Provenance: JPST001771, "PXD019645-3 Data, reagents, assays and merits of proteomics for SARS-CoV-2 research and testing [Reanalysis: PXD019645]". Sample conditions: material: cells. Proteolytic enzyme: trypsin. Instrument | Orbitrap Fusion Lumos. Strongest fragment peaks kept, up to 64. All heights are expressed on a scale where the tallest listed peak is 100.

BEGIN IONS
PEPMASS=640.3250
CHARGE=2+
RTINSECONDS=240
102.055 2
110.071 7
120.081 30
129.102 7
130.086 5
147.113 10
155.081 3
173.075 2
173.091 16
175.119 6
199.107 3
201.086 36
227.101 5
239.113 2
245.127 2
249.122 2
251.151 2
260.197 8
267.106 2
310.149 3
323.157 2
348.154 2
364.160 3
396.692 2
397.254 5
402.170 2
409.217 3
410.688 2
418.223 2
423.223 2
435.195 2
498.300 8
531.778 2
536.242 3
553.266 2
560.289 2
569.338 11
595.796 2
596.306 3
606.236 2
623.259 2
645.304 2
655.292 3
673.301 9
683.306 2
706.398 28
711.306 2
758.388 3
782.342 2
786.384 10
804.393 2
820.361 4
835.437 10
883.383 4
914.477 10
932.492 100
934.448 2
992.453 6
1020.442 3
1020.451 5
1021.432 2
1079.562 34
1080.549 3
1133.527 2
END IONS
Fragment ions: 102.055 [immonium E] | 110.071 [immonium H] | 120.081 [immonium F] | 129.102 [y1-H2O] | 130.086 [y1-NH3] | 147.113 [y1] | 173.091 [a2] | 199.107 [int PE-CO] | 201.086 [b2] | 227.101 [int PE] | 239.113 [int TH] | 245.127 [int FP] | 251.151 [int HL] | 260.197 [y2] | 267.106 [int EH] | 310.149 [int HAT] | 348.154 [b3] | 364.160 [int PEH] | 397.254 [y3] | 409.217 [y7-H2O++] | 418.223 [y7++] | 435.195 [int PEHA] | 498.300 [y4] | 536.242 [int PEHAT] | 569.338 [y5] | 595.796 [y10-H2O++] | 673.301 [int PEHATH] | 706.398 [y6] | 711.306 [b6] | 782.342 [b7] | 835.437 [y7] | 883.383 [b8] | 914.477 [y8-H2O] | 932.492 [y8] | 992.453 [a9] | 1020.451 [b9] | 1079.562 [y9] | 1133.527 [b10]
Call: AEFPEHATHLK (near certain, 99%)
Elemental formula: C58H86N16O17
Calculated mass: 1278.6357 Da
Error: -0.2 ppm
Backbone bonds with an ion: 9 of 10
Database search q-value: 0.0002